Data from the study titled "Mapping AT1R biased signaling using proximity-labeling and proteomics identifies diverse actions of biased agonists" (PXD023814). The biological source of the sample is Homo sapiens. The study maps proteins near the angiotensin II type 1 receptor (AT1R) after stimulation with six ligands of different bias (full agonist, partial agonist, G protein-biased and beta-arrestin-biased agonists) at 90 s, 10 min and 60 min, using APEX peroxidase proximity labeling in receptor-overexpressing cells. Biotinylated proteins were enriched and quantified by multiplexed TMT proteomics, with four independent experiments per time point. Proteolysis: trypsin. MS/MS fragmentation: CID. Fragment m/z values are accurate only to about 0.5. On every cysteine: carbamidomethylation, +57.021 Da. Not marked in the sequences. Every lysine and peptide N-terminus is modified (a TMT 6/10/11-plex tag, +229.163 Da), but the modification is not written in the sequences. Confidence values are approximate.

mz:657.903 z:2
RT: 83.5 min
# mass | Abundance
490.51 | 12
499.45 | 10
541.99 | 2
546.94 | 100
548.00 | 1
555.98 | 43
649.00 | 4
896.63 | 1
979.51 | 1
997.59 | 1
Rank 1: AAALVLQTIW, probability 0.85
Molecular formula: C60[13C]4H104N13[15N]O15
Theoretical neutral mass: 1313.7910 Da
Explained intensity: 85%
Bonds covered: 2 of 9
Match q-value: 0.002
Protein's organism: Homo sapiens
Neutral mass: 1313.791 Da
Termini: one end was not made by the enzyme
Labelled peaks:
ion	m/z
y4+	546.94
y4+ isotope	548.00
b4+	555.98
p-H2O++	649.00
b8-H2O+	979.51